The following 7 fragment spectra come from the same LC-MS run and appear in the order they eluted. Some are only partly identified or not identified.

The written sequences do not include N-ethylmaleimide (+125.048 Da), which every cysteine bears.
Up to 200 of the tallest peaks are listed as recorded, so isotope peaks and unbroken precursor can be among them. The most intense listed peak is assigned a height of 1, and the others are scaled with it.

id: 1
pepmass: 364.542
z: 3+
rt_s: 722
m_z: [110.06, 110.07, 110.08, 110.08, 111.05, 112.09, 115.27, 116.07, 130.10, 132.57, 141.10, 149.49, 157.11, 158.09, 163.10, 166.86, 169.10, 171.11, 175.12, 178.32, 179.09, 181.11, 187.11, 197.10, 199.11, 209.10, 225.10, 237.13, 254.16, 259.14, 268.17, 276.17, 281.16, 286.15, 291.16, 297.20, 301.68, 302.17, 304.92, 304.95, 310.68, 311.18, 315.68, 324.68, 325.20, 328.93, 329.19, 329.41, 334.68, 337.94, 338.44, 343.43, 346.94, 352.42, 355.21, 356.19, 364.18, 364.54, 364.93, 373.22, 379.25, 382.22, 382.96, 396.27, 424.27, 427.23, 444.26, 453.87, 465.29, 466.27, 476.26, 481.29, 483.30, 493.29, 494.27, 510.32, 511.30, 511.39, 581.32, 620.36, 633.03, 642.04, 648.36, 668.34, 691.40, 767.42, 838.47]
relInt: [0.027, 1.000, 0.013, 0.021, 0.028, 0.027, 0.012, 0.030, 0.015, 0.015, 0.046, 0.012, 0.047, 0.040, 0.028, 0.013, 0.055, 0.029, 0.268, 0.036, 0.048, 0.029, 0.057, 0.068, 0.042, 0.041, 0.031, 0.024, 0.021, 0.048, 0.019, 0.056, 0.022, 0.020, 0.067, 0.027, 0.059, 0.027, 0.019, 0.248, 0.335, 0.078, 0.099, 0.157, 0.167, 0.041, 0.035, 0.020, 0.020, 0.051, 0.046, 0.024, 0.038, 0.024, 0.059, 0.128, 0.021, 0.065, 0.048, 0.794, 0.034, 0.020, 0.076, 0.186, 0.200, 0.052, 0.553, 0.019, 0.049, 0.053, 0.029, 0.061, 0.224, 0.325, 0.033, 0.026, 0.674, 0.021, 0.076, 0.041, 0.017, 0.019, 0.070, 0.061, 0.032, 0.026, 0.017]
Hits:
  RPAVSHAPTR	90%
Theoretical neutral mass: 1090.5996 Da
Bond coverage: 8 of 9
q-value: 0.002
Marked peaks:
- 175.12: y1 +R
- 276.17: y2 +T
- 373.22: y3 +P
- 187.11: y3 2+
- 444.26: y4 +A
- 581.32: y5 +H
- 291.16: y5 2+
- 668.34: y6 +S
- 334.68: y6 2+
- 767.42: y7 +V
- 254.16: b2 +RP
- 325.20: b3 +A
- 424.27: b4 +V
- 511.30: b5 +S
- 648.36: b6 +H
- 324.68: b6 2+
- 157.11: y1-H2O
- 158.09: y1-NH3
- 259.14: y2-NH3
- 355.21: y3-H2O
- 356.19: y3-NH3
- 427.23: y4-NH3
- 237.13: b2-NH3
- 493.29: b5-H2O
- 494.27: b5-NH3
- 315.68: b6-H2O 2+
- 297.20: a3
- 396.27: a4
- 483.30: a5
- 620.36: a6
- 364.54: prec 3+
- 141.10: internal PA-CO
- 169.10: internal PA
- 171.11: internal AV
- 181.11: internal HA-CO
- 197.10: internal SH-CO
- 199.11: internal PT
- 209.10: internal HA
- 225.10: internal SH
- 268.17: internal PAV
- 110.07: immonium H
- 112.09: immonium R-NH3

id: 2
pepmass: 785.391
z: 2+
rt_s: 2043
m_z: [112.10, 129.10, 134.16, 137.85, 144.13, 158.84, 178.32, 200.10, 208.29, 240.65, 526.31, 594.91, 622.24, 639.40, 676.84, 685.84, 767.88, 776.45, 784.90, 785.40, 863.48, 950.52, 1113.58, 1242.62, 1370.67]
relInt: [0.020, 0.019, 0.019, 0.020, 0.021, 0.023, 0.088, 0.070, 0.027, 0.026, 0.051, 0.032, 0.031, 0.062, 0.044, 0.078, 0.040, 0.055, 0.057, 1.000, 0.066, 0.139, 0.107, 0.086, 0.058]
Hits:
  AQQEYSSHLVH[Oxidation]VR	70%
  another sequence or form	30%
Marked peaks:
- 526.31: y4
- 639.40: y5 +L
- 776.45: y6 +H
- 863.48: y7 +S
- 950.52: y8 +S
- 1113.58: y9 +Y
- 1242.62: y10 +E
- 1370.67: y11 +Q
- 685.84: y11 2+
- 200.10: b2 +AQ
- 676.84: y11-H2O 2+

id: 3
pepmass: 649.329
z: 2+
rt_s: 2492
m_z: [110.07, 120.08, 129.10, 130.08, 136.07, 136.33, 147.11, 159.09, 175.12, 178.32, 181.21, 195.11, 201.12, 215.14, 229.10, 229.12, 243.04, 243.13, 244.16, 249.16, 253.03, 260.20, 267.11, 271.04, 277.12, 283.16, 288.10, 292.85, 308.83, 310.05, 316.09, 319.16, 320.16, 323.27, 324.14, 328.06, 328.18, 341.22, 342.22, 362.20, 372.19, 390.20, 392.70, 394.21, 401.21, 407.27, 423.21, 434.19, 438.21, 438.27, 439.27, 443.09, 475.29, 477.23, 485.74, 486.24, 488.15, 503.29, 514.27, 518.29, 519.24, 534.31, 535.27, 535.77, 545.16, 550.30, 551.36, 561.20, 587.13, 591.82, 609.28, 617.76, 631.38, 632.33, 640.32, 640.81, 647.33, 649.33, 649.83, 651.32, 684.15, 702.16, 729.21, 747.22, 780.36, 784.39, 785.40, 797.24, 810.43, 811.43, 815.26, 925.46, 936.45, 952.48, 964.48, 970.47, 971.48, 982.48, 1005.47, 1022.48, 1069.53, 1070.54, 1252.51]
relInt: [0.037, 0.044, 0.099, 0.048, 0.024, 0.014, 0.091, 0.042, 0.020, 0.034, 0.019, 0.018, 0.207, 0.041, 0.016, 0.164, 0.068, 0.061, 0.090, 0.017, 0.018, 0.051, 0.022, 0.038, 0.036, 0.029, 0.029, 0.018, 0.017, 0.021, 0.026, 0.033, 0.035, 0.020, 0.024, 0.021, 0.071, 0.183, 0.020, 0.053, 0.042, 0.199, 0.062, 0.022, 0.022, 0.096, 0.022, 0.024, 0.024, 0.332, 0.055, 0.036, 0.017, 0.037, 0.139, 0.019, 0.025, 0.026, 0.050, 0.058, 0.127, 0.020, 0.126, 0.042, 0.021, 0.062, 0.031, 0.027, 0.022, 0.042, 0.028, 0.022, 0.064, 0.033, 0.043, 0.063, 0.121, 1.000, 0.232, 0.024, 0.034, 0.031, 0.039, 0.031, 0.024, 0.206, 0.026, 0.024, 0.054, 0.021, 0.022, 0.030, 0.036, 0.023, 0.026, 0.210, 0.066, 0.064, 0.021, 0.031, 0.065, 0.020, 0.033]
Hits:
  N[Deamidated]IVWHEGVSQK	99%
Theoretical neutral mass: 1296.6463 Da
Bond coverage: 8 of 10
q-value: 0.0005
Marked peaks:
- 147.11: y1 +K
- 362.20: y3 +SQ
- 518.29: y5 +GV
- 647.33: y6 +E
- 784.39: y7 +H
- 392.70: y7 2+
- 970.47: y8 +W
- 485.74: y8 2+
- 1069.53: y9 +V
- 535.27: y9 2+
- 591.82: y10 2+ +I
- 229.12: b2 +N[Deamidated]I
- 328.18: b3 +V
- 514.27: b4 +W
- 651.32: b5 +H
- 780.36: b6 +E
- 936.45: b8 +GV
- 129.10: y1-H2O
- 130.08: y1-NH3
- 477.23: y8-NH3 2+
- 1005.47: b9-H2O
- 201.12: a2
- 640.32: prec-H2O 2+
- 649.33: prec 2+
- 267.11: internal HE
- 324.14: internal WH
- 372.19: internal GVSQ
- 110.07: immonium H
- 159.09: immonium W
- 486.24: y8 2+ M+1
- 535.77: y9 2+ M+1
- 649.83: prec 2+ M+1
- 785.40: y7 M+1
- 971.48: y8 M+1
- 1070.54: y9 M+1

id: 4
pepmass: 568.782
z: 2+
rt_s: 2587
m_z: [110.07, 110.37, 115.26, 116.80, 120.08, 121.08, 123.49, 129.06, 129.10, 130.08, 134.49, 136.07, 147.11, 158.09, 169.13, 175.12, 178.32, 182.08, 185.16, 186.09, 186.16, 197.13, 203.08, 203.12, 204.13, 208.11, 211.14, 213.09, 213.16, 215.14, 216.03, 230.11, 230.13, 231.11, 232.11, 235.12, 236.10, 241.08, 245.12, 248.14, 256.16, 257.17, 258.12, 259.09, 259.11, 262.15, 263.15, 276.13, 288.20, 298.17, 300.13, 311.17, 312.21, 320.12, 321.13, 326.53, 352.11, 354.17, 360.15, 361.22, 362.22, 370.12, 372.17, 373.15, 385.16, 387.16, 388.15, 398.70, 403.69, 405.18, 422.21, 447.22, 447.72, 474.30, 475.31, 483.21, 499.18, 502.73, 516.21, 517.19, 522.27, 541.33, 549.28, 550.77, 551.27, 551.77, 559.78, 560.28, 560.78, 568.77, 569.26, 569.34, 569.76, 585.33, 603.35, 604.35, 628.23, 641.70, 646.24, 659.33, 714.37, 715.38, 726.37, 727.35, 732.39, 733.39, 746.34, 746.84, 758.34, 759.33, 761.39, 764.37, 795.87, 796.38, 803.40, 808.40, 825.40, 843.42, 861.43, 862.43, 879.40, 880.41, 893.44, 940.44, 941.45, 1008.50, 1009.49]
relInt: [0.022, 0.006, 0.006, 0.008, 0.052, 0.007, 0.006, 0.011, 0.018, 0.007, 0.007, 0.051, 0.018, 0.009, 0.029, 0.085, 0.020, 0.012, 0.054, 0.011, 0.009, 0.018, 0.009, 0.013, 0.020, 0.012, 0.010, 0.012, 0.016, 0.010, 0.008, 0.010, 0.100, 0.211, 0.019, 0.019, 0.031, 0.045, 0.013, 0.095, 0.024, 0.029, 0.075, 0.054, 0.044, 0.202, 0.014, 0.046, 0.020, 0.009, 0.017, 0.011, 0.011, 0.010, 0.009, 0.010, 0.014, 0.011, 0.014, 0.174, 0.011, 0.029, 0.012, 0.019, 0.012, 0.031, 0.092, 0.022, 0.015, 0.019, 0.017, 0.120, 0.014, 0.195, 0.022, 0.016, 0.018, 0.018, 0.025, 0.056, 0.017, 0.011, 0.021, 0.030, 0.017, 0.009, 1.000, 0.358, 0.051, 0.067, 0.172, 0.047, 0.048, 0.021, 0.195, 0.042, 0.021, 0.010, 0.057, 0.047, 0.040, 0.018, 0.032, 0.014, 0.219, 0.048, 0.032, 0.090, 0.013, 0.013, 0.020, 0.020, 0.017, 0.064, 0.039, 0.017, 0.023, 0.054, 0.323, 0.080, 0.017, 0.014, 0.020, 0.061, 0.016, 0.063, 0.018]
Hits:
  QFQ[Deamidated]EELVSR	99%
Theoretical neutral mass: 1135.5510 Da
Bond coverage: 8 of 8
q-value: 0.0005
Marked peaks:
- 175.12: y1 +R
- 262.15: y2 +S
- 361.22: y3 +V
- 474.30: y4 +L
- 603.35: y5 +E
- 732.39: y6 +E
- 861.43: y7 +Q[Deamidated]
- 1008.50: y8 +F
- 276.13: b2 +QF
- 405.18: b3 +Q[Deamidated]
- 158.09: y1-NH3
- 245.12: y2-NH3
- 585.33: y5-H2O
- 714.37: y6-H2O
- 843.42: y7-H2O
- 422.21: y7-H2O 2+
- 258.12: b2-H2O
- 259.11: b2-NH3
- 387.16: b3-H2O
- 388.15: b3-NH3
- 516.21: b4-H2O
- 517.19: b4-NH3
- 646.24: b5-NH3
- 758.34: b6-H2O
- 759.33: b6-NH3
- 248.14: a2
- 559.78: prec-H2O 2+
- 185.16: internal LV-CO
- 213.16: internal LV
- 354.17: internal EEL-H2O
- 372.17: internal EEL
- 120.08: immonium F
- 121.08: immonium F M+1
- 186.16: internal LV-CO M+1
- 263.15: y2 M+1
- 362.22: y3 M+1
- 475.31: y4 M+1
- 560.28: prec-H2O 2+ M+1
- 560.78: prec-H2O 2+ M+2
- 604.35: y5 M+1
- 715.38: y6-H2O M+1
- 733.39: y6 M+1
- 862.43: y7 M+1
- 1009.49: y8 M+1

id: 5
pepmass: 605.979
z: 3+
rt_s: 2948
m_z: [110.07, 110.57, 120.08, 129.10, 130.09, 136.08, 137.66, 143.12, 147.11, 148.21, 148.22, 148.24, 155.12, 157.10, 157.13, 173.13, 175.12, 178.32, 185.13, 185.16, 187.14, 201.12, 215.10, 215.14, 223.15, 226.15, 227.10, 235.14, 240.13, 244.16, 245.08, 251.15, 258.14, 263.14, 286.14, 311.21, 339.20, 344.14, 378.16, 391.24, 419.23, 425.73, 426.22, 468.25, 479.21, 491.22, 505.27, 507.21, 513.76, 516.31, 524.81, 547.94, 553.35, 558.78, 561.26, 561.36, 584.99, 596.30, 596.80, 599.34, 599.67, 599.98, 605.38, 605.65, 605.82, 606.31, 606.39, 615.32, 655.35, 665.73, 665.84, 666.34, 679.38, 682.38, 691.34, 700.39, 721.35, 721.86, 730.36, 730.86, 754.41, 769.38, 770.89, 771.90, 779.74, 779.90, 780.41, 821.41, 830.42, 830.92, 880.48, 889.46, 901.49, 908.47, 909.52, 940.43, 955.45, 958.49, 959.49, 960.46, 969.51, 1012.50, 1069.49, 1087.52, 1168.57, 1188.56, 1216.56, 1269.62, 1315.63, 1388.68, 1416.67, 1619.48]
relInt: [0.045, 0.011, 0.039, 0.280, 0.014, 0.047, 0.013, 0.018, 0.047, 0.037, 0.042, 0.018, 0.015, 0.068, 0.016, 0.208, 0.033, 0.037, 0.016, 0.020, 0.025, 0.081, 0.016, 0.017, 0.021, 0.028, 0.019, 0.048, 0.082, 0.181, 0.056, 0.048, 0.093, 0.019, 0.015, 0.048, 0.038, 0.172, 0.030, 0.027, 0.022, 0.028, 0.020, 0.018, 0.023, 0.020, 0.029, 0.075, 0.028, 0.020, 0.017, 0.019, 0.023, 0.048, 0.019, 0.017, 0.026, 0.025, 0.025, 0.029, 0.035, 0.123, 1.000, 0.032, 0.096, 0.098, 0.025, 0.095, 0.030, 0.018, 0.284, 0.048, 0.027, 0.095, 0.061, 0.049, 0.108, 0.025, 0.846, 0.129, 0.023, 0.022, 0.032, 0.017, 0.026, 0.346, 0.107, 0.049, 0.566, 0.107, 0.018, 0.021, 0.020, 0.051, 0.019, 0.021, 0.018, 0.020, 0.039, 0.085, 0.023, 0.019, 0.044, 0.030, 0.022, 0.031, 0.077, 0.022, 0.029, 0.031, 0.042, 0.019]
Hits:
  GVTVETIRPGDGQ[Deamidated]NFPK	70%
  GVTVETIRPGDGQN[Deamidated]FPK	25%
These differ only in where the modification sits.
Marked peaks for the first candidate:
- 147.11: y1 +K
- 244.16: y2 +P
- 391.24: y3 +F
- 505.27: y4 +N
- 691.34: y6 +GQ[Deamidated]
- 960.46: y9 +PGD
- 558.78: y10 2+ +R
- 615.32: y11 2+ +I
- 665.84: y12 2+ +T
- 730.36: y13 2+ +E
- 779.90: y14 2+ +V
- 830.42: y15 2+ +T
- 157.10: b2 +GV
- 258.14: b3 +T
- 700.39: b7
- 130.09: y1-NH3
- 226.15: y2-H2O
- 721.35: y13-H2O 2+
- 770.89: y14-H2O 2+
- 821.41: y15-H2O 2+
- 240.13: b3-H2O
- 339.20: b4-H2O
- 468.25: b5-H2O
- 682.38: b7-H2O
- 129.10: a2
- 599.98: prec-H2O 3+
- 173.13: internal VT-CO
- 187.14: internal TI-CO
- 201.12: internal VT
- 215.14: internal TI
- 120.08: immonium F
- 666.34: y12 2+ M+1
- 721.86: y13-H2O 2+ M+1
- 730.86: y13 2+ M+1
- 830.92: y15 2+ M+1

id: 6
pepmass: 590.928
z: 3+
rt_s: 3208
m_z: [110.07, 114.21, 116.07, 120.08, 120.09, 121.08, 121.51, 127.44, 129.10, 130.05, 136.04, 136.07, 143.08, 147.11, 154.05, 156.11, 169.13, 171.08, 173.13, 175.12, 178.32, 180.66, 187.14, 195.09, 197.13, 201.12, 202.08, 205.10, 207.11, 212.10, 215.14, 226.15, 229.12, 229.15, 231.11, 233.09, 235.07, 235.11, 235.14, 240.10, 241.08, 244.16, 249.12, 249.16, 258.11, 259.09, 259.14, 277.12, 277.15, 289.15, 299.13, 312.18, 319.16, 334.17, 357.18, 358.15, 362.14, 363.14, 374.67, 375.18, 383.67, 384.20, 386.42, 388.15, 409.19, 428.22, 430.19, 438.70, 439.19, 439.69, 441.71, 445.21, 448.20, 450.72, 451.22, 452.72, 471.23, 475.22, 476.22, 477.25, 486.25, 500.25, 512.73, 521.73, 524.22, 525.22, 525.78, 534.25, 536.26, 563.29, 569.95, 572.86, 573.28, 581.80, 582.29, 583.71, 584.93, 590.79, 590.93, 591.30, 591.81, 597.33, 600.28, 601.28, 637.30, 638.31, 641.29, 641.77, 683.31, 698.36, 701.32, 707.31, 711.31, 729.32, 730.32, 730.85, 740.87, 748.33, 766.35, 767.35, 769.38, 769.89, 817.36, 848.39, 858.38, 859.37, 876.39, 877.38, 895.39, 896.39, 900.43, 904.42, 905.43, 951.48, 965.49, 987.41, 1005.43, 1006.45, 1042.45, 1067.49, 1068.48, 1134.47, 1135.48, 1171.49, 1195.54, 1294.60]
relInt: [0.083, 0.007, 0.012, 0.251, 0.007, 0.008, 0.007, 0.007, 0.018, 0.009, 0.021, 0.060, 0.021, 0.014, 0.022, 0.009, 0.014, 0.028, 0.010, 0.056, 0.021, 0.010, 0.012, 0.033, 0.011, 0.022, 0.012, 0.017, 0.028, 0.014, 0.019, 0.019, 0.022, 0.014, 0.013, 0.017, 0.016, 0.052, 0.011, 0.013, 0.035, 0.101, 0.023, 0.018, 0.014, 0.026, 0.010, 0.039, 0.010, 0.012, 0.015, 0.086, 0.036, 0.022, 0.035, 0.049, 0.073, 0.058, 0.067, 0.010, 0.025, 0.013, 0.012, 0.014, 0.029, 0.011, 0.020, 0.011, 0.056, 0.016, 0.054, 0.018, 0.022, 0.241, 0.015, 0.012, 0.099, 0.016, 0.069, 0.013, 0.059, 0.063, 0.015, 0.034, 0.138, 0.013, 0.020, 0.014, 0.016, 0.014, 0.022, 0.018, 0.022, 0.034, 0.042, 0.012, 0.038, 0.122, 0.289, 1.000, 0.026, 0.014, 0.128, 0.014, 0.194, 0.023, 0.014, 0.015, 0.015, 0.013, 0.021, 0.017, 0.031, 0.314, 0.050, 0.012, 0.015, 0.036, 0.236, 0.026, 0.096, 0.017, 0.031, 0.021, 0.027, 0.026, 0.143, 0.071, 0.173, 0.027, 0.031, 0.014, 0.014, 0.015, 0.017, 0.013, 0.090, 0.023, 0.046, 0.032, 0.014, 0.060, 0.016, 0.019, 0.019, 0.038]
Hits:
  HGYIEEFEEIDD[Dehydrated]HR	80%
  HGYIEEFEEID[Dehydrated]DHR	5%
These differ only in where the modification sits.
Marked peaks for the first candidate:
- 175.12: y1 +R
- 312.18: y2 +H
- 409.19: y3 +D[Dehydrated]
- 205.10: y3 2+
- 524.22: y4 +D
- 637.30: y5 +I
- 319.16: y5 2+
- 766.35: y6 +E
- 383.67: y6 2+
- 895.39: y7 +E
- 448.20: y7 2+
- 1042.45: y8 +F
- 521.73: y8 2+
- 1171.49: y9 +E
- 707.31: y11 2+ +IE
- 817.36: y13 2+ +GY
- 195.09: b2 +HG
- 358.15: b3 +Y
- 471.23: b4 +I
- 600.28: b5 +E
- 729.32: b6 +E
- 876.39: b7 +F
- 438.70: b7 2+
- 1005.43: b8 +E
- 1134.47: b9 +E
- 748.33: y6-H2O
- 374.67: y6-H2O 2+
- 439.19: y7-H2O 2+
- 512.73: y8-H2O 2+
- 641.77: y10-H2O 2+
- 711.31: b6-H2O
- 858.38: b7-H2O
- 987.41: b8-H2O
- 701.32: a6
- 848.39: a7
- 584.93: prec-H2O 3+
- 590.93: prec 3+
- 201.12: internal ID-CO
- 229.12: internal ID
- 241.08: internal EE-H2O
- 249.12: internal EF-CO
- 259.09: internal EE
- 277.12: internal EF
- 334.17: internal GYI
- 110.07: immonium H
- 120.08: immonium F
- 136.07: immonium Y
- 121.08: immonium F M+1
- 375.18: y6-H2O 2+ M+1
- 439.69: y7-H2O 2+ M+1
- 525.22: y4 M+1
- 601.28: b5 M+1
- 638.31: y5 M+1
- 730.32: b6 M+1
- 767.35: y6 M+1
- 877.38: b7 M+1
- 896.39: y7 M+1
- 1135.48: b9 M+1

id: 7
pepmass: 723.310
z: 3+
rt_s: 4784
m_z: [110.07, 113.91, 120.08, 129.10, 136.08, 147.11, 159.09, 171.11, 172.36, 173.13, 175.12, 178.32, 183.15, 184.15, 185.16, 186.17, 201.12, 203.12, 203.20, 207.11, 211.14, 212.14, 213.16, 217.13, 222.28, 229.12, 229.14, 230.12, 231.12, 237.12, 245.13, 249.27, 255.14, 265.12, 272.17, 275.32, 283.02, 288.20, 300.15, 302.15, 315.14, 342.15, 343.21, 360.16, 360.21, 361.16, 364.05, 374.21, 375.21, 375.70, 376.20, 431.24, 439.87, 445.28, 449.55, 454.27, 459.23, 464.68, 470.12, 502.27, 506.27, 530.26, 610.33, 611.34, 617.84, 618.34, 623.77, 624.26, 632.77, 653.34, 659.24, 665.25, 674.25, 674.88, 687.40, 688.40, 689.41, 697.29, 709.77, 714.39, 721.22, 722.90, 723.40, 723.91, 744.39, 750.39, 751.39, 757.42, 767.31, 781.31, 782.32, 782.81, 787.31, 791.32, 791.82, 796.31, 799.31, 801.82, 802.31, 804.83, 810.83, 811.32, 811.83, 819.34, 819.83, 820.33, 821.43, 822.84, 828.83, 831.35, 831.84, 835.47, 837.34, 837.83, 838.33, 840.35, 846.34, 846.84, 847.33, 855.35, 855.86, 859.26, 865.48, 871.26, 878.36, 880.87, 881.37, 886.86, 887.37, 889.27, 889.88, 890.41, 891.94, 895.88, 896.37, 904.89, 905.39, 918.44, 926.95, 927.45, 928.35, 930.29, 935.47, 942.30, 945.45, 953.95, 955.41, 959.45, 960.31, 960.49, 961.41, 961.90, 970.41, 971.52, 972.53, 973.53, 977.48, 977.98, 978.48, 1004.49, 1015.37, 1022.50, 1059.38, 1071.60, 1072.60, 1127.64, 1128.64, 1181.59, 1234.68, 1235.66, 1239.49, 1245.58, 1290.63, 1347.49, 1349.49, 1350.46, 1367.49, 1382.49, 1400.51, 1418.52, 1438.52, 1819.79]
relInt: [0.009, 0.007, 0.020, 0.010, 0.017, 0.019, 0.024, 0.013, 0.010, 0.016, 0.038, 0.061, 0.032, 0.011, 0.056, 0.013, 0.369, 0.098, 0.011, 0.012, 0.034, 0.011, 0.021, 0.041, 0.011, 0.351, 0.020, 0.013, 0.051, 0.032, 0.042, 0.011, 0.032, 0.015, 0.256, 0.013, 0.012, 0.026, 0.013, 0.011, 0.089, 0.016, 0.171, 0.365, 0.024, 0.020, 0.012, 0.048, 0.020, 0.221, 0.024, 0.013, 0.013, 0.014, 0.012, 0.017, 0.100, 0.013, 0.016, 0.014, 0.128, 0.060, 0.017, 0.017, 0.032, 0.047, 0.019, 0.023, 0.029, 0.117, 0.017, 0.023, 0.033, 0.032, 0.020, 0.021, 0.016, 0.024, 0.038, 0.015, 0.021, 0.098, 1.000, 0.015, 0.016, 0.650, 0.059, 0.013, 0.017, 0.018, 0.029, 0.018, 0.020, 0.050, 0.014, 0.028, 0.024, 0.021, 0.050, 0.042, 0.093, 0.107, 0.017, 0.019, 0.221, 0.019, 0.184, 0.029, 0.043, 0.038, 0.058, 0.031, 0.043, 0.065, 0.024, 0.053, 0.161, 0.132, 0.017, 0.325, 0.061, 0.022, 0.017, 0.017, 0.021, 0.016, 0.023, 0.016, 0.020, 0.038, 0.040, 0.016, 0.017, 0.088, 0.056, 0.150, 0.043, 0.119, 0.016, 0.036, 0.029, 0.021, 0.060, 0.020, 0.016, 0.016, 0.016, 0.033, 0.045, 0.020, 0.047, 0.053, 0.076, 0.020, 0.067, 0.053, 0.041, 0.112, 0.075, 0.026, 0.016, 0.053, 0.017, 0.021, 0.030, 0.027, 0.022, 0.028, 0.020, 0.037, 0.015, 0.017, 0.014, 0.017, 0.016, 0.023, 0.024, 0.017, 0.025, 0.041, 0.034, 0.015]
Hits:
  DLMVAGGMESMSNAPFYAPR, carrying an aluminium ion in place of three protons (+23.958 Da) at an undetermined site	90%
Marked peaks:
- 175.12: y1 +R
- 272.17: y2 +P
- 343.21: y3 +A
- 506.27: y4 +Y
- 653.34: y5 +F
- 750.39: y6 +P
- 375.70: y6 2+
- 821.43: y7 +A
- 935.47: y8 +N
- 1022.50: y9 +S
- 697.29: y12 2+ +E[Cation:Al]SM
- 791.32: y14 2+ +GM
- 819.83: y15 2+ +G
- 855.35: y16 2+ +A
- 904.89: y17 2+ +V
- 970.41: y18 2+ +M
- 229.12: b2 +DL
- 360.16: b3 +M
- 459.23: b4 +V
- 530.26: b5 +A
- 928.35: b9
- 1347.49: b13
- 1418.52: b14 +A
- 255.14: y2-NH3
- 245.13: y4-NH3 2+
- 918.44: y8-NH3
- 1004.49: y9-H2O
- 782.32: y14-H2O 2+
- 810.83: y15-H2O 2+
- 811.32: y15-NH3 2+
- 846.34: y16-H2O 2+
- 895.88: y17-H2O 2+
- 896.37: y17-NH3 2+
- 961.41: y18-H2O 2+
- 342.15: b3-H2O
- 1400.51: b14-H2O
- 201.12: a2
- 502.27: a5
- 171.11: internal VA
- 203.12: internal MV-CO
- 231.12: internal MV
- 302.15: internal MVA
- 120.08: immonium F
- 136.08: immonium Y
- 230.12: b2 M+1
- 361.16: b3 M+1
- 376.20: y6 2+ M+1
- 751.39: y6 M+1
- 782.81: y14-H2O 2+ M+1
- 791.82: y14 2+ M+1
- 811.83: y15-NH3 2+ M+1
- 820.33: y15 2+ M+1
- 846.84: y16-H2O 2+ M+1
- 855.86: y16 2+ M+1
- 905.39: y17 2+ M+1
- 961.90: y18-H2O 2+ M+1

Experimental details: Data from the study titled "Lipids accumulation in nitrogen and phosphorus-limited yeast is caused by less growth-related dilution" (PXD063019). Species in the dataset: Yarrowia lipolytica and Rhodotorula toruloides. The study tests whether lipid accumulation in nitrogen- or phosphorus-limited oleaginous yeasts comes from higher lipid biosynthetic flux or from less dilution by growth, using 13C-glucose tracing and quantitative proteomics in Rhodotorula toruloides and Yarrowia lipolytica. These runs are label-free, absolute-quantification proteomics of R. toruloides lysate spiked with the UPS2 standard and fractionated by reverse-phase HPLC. Enzyme used for proteolysis: trypsin. Method used for fragmentation: HCD.